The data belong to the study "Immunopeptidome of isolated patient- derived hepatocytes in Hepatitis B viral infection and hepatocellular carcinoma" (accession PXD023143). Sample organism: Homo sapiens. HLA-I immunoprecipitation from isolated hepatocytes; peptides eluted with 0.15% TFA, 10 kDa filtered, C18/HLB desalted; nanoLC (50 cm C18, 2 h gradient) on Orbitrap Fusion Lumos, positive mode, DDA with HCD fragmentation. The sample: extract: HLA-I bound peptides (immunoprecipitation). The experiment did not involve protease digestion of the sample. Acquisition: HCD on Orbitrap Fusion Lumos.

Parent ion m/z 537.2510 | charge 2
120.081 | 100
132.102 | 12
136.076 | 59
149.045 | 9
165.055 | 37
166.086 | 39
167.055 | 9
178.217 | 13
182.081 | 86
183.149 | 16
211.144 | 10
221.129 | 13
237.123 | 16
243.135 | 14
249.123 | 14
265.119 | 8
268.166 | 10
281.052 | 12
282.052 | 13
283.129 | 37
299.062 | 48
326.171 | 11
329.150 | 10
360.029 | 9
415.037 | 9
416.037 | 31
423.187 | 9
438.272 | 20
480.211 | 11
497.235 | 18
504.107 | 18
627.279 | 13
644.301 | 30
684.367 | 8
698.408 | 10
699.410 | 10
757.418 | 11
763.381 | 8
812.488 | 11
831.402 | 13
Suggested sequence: PIDGNFFTY [very strong]
Chemical formula: C52H68N10O15
Intensity explained: 51%
Backbone bonds with an ion: 6 of 8
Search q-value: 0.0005
From protein: Aldehyde dehydrogenase 1A1 (ALDH1A1, P00352)
Protein positions: 146-154
Organism: Homo sapiens
Observed mass: 1072.487 Da
Annotation:
120.08	immonium F
136.08	immonium Y
182.08	y_1
183.15	a_2
211.14	b_2
221.13	internal FT-CO
249.12	internal FT
265.12	y_2-H2O
283.13	y_2
326.17	b_3
480.21	b_5-NH3
497.24	b_5
627.28	b_6-NH3
644.30	b_6